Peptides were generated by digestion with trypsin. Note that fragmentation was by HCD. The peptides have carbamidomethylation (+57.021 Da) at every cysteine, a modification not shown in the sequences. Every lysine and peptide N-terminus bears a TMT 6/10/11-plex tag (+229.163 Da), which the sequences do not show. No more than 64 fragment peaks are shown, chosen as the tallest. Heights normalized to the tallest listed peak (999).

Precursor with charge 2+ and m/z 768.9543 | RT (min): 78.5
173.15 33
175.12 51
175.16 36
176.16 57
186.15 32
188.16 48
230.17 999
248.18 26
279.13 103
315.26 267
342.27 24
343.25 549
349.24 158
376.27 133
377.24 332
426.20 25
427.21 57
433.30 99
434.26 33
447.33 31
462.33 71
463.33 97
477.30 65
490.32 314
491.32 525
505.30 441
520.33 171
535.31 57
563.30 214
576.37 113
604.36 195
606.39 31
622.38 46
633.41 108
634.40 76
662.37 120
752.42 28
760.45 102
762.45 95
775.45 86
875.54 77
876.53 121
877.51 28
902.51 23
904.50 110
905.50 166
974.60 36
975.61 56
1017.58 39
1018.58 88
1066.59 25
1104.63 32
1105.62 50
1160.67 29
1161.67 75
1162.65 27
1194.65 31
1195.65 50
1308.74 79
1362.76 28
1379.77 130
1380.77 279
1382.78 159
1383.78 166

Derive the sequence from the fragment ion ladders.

A neutral mass of 1535.894 Da follows from the precursor at m/z 768.9543 with charge 2+.

Series: y; read from: C-terminus; start: water plus a proton (19.018):
y1 376.27: +357.25 = K(+229.16)
y2 433.30: +57.03 = G
y3 520.33: +87.03 = S
y4 633.41: +113.08 = L/I
y5 762.45: +129.04 = E
y6 875.54: +113.09 = L/I
y7 974.60: +99.06 = V
y 1160.67: +186.07 = tentatively W, or A + D, or E + G, order unknown
From the final y ion to the whole peptide (MH+): 376.23 = F with the terminal +229.16

b series, read from the N-terminus, beginning at a proton (1.007):
b1 377.24: +376.23 = F with the terminal +229.16
b2 434.26: +57.02 = G
b3 563.30: +129.04 = E
b4 662.37: +99.07 = V
b5 775.45: +113.08 = L/I
b6 904.50: +129.05 = E
b7 1017.58: +113.08 = L/I
Gap between the last b ion and the whole peptide (MH+, less water): 501.31 = residues not identified by this step

The matched sequence, FGEVLEISGK, has a theoretical mass of 1535.896 Da. Telling L from I takes more than these masses.

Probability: 0.99
Peaks accounted for: 376.27 y1+ | 433.30 y2+ | 520.33 y3+ | 633.41 y4+ | 762.45 y5+ | 875.54 y6+ | 974.60 y7+ | 1160.67 y9+ | 377.24 b1+ | 434.26 b2+ | 563.30 b3+ | 662.37 b4+ | 775.45 b5+ | 904.50 b6+ | 1017.58 b7+ | 349.24 a1+ | 535.31 a3+ | 760.45 prec-NH3++ | 230.17 intact tag